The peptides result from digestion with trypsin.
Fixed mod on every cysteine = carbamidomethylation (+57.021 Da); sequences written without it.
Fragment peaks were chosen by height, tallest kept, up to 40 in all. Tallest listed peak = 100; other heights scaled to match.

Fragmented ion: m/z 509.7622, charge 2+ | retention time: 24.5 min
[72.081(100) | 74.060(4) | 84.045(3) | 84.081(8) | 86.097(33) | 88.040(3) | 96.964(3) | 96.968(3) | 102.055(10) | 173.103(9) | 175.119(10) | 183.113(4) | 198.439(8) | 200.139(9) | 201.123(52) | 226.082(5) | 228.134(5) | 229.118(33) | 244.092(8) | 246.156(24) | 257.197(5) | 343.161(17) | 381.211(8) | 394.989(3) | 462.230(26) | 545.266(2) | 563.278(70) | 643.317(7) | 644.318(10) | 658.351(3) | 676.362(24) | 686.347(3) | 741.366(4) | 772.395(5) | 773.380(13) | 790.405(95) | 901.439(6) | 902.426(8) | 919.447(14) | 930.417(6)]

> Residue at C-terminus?
Arginine, symbol R.

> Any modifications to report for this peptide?
None.

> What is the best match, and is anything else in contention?
VENLTSEAR
Confidence: very high

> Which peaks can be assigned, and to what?
  72.081 immonium V
  74.060 immonium T
  84.045 immonium E-H2O
  86.097 immonium L/I
  102.055 immonium E
  175.119 y1
  200.139 int NL-CO
  201.123 a2
  226.082 int EN-H2O
  228.134 int NL
  229.118 b2
  244.092 int EN
  246.156 y2
  343.161 b3
  462.230 y4
  545.266 y5-H2O
  563.278 y5
  644.318 b6
  658.351 y6-H2O
  676.362 y6
  772.395 y7-H2O
  790.405 y7
  901.439 y8-H2O
  902.426 y8-NH3
  919.447 y8

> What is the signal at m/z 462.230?
m/z 462.230 is identified as y4, representing the last 4 residues (SEAR), charge 1+.

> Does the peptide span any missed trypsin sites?
Missed cleavages: none.

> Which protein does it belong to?
Titin (A0A5K4F2F1), residues 203 to 211 (not unique: other genes encoding it, 1).

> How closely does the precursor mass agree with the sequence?
Since the calculated m/z is 509.7618, the error works out to +0.7 ppm.